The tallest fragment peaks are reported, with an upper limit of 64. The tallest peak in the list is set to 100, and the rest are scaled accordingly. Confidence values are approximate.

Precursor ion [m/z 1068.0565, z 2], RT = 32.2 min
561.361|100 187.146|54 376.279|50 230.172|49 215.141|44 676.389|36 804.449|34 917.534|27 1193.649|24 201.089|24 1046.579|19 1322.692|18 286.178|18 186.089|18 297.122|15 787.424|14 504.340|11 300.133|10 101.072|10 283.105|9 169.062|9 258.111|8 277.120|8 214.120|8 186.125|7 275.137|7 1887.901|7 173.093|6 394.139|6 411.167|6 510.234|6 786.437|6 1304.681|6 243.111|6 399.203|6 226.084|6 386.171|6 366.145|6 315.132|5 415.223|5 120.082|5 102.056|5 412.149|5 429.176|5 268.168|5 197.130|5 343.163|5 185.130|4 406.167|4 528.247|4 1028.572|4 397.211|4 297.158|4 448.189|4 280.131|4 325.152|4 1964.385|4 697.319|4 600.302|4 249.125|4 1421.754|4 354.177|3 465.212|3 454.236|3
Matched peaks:
376.28 → y1 +K[+229.1629]
504.34 → y2 +Q
561.36 → y3 +G
676.39 → y4 +D
804.45 → y5 +Q
917.53 → y6 +I
1046.58 → y7 +E
1193.65 → y8 +F
1322.69 → y9 +E
1421.75 → y10 +V
215.14 → b2 +TL
286.18 → b3 +A
415.22 → b4 +E
600.30 → b6 +GQ
786.44 → y5-H2O
787.42 → y5-NH3
1028.57 → y7-H2O
1304.68 → y9-H2O
197.13 → b2-H2O
268.17 → b3-H2O
397.21 → b4-H2O
454.24 → b5-H2O
697.32 → b7-NH3
187.15 → a2
173.09 → internal-AE-CO
185.13 → internal-LA
186.09 → internal-GQ
186.13 → internal-NV-CO
201.09 → internal-AE
214.12 → internal-NV
243.11 → internal-QN
249.13 → internal-EF-CO
258.11 → internal-AEG
277.12 → internal-EF
297.12 → internal-EGQ-H2O
300.13 → internal-GQN
315.13 → internal-EGQ
325.15 → internal-NVE-H2O
343.16 → internal-NVE
386.17 → internal-AEGQ
399.20 → internal-GQNV
406.17 → internal-EFE
429.18 → internal-EGQN
101.07 → imm. Q
102.06 → imm. E
120.08 → imm. F
230.17 → whole tag
Leading candidate: TLAEGQNVEFEIQDGQK[+229.1629] - 0.99
Mods: a TMT 6/10/11-plex tag on K17 | Molecular formula: C89[13C]4H148N23[15N]O33 | Calculated monoisotopic mass: 2134.0745 Da | Matched intensity: 88% | Bond coverage: 14 of 16 | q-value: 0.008 | Precursor neutral mass: 2134.098 Da | Residues the ladder does not order: T1-L2, G5-Q6

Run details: Protein digestion was performed with trypsin. Fragmentation was done with HCD.